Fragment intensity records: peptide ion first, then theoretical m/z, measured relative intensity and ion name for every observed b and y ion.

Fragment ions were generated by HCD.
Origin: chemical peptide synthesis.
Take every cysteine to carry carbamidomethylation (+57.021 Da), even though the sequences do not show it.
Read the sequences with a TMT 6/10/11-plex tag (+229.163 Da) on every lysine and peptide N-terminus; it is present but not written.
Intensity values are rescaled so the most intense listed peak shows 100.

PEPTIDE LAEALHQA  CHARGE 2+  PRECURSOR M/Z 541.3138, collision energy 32
218.114 15 y2
343.254 5 b1
355.172 18 y3
414.291 4 b2
432.761 39 b6++
468.257 2 y4
496.790 39 b7++
539.294 1 y5
543.334 17 b3
614.371 50 b4
727.455 100 b5
864.514 14 b6